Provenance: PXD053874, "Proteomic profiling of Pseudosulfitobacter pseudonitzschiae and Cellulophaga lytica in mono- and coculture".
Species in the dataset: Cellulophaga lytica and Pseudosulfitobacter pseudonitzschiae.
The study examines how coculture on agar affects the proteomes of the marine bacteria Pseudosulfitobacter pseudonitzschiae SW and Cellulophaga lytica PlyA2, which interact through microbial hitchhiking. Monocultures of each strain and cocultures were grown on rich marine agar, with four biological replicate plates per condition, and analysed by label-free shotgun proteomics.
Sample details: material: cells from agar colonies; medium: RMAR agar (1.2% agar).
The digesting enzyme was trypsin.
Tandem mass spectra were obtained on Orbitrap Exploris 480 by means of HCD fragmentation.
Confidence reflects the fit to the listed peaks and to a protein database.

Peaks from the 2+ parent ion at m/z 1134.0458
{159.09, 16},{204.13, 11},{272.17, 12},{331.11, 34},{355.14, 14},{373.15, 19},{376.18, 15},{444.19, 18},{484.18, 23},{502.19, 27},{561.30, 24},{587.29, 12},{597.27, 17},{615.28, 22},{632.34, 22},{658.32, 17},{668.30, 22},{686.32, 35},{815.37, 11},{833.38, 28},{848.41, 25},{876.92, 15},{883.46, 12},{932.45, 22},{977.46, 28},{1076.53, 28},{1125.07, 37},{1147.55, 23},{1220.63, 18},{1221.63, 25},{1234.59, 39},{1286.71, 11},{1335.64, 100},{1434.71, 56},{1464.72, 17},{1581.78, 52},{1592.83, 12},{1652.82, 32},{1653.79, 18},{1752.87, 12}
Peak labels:
159.09 → imm. W
204.13 → y2
355.14 → b3-H2O
373.15 → b3
376.18 → y4
484.18 → b4-H2O
502.19 → b4
561.30 → y6
597.27 → b5-H2O
615.28 → b5
632.34 → y7
658.32 → a6
668.30 → b6-H2O
686.32 → b6
815.37 → b7-H2O
833.38 → b7
848.41 → y9
883.46 → y18++
932.45 → b8
977.46 → y10
1076.53 → y11
1147.55 → y12
1234.59 → y13
1335.64 → y14
1434.71 → y15
1581.78 → y16
1652.82 → y17
Ranked matches:
1. EGWELAFVTSAVESEAGKGDGK | 0.99
Formula: C99H151N25O36; Precursor error: +0.7 ppm; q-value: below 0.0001; Protein: DUF4177 domain-containing protein (Celly_1987, F0RDP8); Location: 114-135; Neutral mass: 2266.077 Da